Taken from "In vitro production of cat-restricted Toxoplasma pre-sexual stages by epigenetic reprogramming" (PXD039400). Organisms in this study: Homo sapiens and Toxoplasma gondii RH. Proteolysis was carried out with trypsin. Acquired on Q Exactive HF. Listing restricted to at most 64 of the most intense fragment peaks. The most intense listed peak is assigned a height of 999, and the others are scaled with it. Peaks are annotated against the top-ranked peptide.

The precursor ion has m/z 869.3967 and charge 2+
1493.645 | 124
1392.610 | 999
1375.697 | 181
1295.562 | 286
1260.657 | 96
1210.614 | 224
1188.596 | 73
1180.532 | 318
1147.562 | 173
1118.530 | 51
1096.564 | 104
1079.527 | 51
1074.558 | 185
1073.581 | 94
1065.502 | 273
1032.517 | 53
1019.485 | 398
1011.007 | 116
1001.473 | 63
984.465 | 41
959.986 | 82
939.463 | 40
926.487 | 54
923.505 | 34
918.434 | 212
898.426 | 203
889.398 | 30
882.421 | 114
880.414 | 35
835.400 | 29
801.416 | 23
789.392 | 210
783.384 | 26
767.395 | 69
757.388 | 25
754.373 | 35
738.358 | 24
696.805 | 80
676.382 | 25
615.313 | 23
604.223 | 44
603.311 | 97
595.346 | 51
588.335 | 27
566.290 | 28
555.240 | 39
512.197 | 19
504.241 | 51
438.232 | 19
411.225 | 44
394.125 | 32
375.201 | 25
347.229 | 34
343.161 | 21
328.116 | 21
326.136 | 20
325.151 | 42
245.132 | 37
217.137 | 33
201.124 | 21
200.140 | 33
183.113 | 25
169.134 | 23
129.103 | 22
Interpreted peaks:
| m/z | ion |
|---|---|
| 375.201 | y3 |
| 504.241 | y4 |
| 603.311 | y5 |
| 789.392 | y6 |
| 918.434 | y7 |
| 1065.502 | y8 |
| 1180.532 | y9 |
| 1295.562 | y10 |
| 1392.610 | y11 |
| 696.805 | y11(2+) |
| 1493.645 | y12 |
| 245.132 | b2 |
| 217.137 | a2 |
| 328.116 | PDD internal |
| 604.223 | PDDFE internal |
Rank 1: LMTPDDFEWVEAER
Estimated confidence: 99%
PTMs: none | Error: +4.2 ppm | Intensity explained: 46% | Bond coverage: 10 of 13 | Source protein: Putative transmembrane protein (BN1205_065110, B9Q7I2) | Position in protein: 225-238 | Species: Toxoplasma gondii | Neutral mass: 1736.779 Da | Stretches of unproven order: L1-M2, A12-R14
Likely interfering peptide: QVDIQTSTELLDLKHDGDTFSIK (3+), giving b3 343.161, y3 347.229, y5 595.346, y7 767.395, y8 882.421, y9 1019.485, y11 1260.657, y12 1375.697